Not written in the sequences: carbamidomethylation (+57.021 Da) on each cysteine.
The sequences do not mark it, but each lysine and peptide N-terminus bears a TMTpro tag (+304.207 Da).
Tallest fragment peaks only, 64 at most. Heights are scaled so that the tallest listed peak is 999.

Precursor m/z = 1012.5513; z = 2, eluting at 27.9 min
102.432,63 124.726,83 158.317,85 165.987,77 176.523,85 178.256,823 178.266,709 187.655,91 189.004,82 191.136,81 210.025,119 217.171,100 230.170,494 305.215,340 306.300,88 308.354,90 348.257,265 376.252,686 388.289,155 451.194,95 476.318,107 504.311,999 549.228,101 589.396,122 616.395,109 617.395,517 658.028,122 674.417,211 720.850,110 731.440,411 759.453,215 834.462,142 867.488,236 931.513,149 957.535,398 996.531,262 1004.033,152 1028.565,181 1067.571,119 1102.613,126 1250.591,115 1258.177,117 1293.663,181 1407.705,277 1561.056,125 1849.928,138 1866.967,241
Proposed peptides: {"AQIGGPEAGKSEQSG": "99%"}
Modifications: only the fixed ones
Molecular formula: C73[13C]14H144N20[15N]4O30
Precursor error: +2.4 ppm
Bond coverage: 10 of 14
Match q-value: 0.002
Protein: Heat shock protein beta-1 (Hspb1, P14602)
Protein's organism: Mus musculus
Specificity: one end was not made by the enzyme
Residues the ladder does not order: P6-E7, G9-K10, S11-E12, S14-G15
Assignments:
| m/z | ion |
|---|---|
| 305.215 | cleaved tag |
| 348.257 | a(1) |
| 376.252 | b(1) |
| 476.318 | a(2) |
| 504.311 | b(2) |
| 589.396 | a(3) |
| 617.395 | b(3) |
| 674.417 | b(4) |
| 731.440 | b(5) |
| 759.453 | b(10)²⁺ |
| 867.488 | b(12)²⁺ |
| 931.513 | b(13)²⁺ |
| 957.535 | b(7) |
| 996.531 | y(7) |
| 1004.033 | precursor-NH3²⁺ |
| 1028.565 | b(8) |
| 1067.571 | y(8) |
| 1293.663 | y(10) |
| 1407.705 | y(12) |

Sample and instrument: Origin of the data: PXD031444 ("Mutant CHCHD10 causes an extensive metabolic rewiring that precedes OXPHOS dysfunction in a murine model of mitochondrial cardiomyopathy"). The sample analysed here came from Mus musculus. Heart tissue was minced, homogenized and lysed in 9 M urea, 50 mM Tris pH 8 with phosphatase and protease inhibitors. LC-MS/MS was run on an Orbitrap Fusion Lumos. Recorded for this sample: material: heart. The proteins had been digested by trypsin. Mass spectrometer Orbitrap Fusion Lumos, fragmentation HCD.